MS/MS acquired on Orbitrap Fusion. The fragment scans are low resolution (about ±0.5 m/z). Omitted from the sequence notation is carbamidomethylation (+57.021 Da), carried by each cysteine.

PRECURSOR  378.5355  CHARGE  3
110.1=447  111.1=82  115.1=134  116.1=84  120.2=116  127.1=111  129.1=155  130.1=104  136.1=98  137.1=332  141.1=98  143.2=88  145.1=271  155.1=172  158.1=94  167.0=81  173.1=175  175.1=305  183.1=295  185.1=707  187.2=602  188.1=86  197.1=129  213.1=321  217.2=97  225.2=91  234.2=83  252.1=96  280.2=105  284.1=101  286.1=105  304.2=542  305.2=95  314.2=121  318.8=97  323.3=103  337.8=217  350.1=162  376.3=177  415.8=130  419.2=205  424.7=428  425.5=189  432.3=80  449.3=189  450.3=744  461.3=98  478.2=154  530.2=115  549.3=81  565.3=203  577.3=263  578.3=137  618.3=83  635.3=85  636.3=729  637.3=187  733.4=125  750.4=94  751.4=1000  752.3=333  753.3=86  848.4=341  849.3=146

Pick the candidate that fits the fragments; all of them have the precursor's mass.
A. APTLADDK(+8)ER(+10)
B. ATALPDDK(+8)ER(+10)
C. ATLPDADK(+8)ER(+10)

C - ATLPDADK(+8)ER(+10).

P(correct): 0.99
Labelled peaks:
ion	m/z
a2	145.1
b2-H2O	155.1
b2	173.1
y1	185.1
y5+++	213.1
b3	286.1
y2	314.2
y5++	318.8
y6++	376.3
y7++	424.7
y3-H2O	432.3
y3	450.3
y4	565.3
y5	636.3
y5 isotope	637.3
y6	751.4
y6 isotope	752.3
y7	848.4
y7 isotope	849.3